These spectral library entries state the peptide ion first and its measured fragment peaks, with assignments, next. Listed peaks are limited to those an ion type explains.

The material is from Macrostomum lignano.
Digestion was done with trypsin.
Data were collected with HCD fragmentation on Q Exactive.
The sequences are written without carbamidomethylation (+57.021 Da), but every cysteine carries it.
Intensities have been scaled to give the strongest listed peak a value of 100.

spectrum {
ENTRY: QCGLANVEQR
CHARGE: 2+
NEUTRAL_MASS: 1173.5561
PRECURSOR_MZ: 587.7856
101.072; 30.0 = a1
112.087; 9.4 = imm R-NH3
143.118; 23.5 = int. GL-CO
158.092; 24.2 = y1-NH3
171.113; 10.4 = int. GL
175.119; 85.9 = y1
229.118; 12.5 = int. VE
242.150; 17.9 = int. GLA
271.086; 18.1 = b2-H2O
272.070; 26.3 = b2-NH3
286.151; 21.1 = y2-NH3
289.096; 15.1 = b2
303.177; 81.8 = y2
328.106; 16.2 = b3-H2O
329.092; 98.1 = b3-NH3
331.143; 11.3 = int. CGL
346.119; 9.6 = b3
432.221; 28.1 = y3
441.191; 11.7 = b4-H2O
442.174; 19.5 = b4-NH3
531.288; 24.6 = y4
578.781; 71.4 = prec-H2O^2+
628.302; 10.5 = y5-NH3
645.332; 59.9 = y5
716.369; 100.0 = y6
829.455; 15.1 = y7
854.382; 9.3 = b8-H2O
869.451; 10.4 = y8-NH3
886.475; 72.5 = y8
}
How sure: 0.99